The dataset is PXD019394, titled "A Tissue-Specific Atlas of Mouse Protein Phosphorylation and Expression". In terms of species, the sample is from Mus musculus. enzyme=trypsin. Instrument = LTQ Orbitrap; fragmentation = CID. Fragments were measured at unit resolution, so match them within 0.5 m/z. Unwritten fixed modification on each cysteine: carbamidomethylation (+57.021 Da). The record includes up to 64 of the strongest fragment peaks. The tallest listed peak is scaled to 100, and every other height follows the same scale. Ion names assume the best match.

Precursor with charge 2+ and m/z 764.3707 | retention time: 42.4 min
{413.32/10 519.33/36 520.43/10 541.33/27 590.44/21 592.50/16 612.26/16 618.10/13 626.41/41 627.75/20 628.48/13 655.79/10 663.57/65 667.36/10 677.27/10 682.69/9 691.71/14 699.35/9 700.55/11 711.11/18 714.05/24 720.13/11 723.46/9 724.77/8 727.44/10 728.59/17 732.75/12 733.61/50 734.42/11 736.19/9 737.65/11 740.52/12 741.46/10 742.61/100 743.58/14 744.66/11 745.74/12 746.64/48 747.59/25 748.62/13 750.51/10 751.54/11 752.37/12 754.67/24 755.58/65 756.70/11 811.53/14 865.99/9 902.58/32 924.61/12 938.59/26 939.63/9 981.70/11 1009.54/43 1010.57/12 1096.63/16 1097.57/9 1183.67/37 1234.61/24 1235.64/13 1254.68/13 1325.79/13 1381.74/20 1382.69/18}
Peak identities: y5 at 519.33; y6 +A at 590.44; y9 +LAQ at 902.58; y11 +GD[Cation:Na] at 1096.63; y12 +S at 1183.67; y12^2+ at 592.50; y13 +A at 1254.68; y14 +A at 1325.79; y14^2+ at 663.57; y15^2+ +T at 714.05; b7 at 626.41; b10 +LAQ at 938.59; b11 +A at 1009.54; b14 +PGA at 1234.61; b15 +F at 1381.74; y7-18 at 700.55; p-18^2+ at 755.58; y5 isotope at 520.43; b10 isotope at 939.63; b11 isotope at 1010.57; y11 isotope at 1097.57; b14 isotope at 1235.64; b15 isotope at 1382.69
Leading candidate: TTAASGDLAQAPGAFK, carrying a sodium ion in place of a proton (+21.982 Da) at an undetermined site
Confidence: high
From protein: Microtubule-associated protein 2 (Map2, P20357); Observed mass: 1526.727 Da